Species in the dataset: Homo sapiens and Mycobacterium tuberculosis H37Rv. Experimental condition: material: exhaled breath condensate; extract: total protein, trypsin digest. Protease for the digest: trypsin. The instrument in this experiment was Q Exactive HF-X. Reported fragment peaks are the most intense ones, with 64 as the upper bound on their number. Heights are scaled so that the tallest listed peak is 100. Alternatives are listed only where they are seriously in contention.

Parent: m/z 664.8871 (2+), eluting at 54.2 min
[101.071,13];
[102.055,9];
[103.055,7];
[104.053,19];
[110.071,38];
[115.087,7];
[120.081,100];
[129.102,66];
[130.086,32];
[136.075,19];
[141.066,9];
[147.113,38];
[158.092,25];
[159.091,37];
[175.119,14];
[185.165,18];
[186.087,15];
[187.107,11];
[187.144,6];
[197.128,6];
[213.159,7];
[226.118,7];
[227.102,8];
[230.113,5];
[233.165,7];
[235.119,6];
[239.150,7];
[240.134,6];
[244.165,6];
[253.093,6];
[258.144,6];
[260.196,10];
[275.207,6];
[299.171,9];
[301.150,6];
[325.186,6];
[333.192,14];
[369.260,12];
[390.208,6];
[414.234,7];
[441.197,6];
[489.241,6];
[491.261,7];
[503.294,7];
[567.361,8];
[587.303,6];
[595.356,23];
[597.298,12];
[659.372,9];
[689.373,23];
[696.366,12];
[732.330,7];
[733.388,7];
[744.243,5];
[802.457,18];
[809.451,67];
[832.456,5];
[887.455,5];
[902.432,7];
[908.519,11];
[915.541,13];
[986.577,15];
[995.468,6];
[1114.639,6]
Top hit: ITQALIWLSQR
Certainty: 0.99
Modified residues: none | Chemical formula: C61H101N17O16 | Calculated mass: 1327.7612 Da | Matched intensity: 30% | Bonds covered: 8 of 10 | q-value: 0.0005 | Source protein: Alpha-2-macroglobulin (A2M, P01023) | Location: 1063-1073 | Taxon: Homo sapiens | Neutral mass: 1327.760 Da | Order taken from the database: I1-T2, S9-Q10
Identified fragments: 101.071: immonium Q, 158.092: y1-NH3, 159.091: immonium W, 175.119: y1, 187.144: a2, 197.128: b2-H2O, 301.150: internal-TQA, 325.186: b3-H2O, 390.208: y3, 414.234: b4, 503.294: y4, 689.373: y5, 802.457: y6, 809.451: b7-NH3, 915.541: y7, 986.577: y8, 1114.639: y9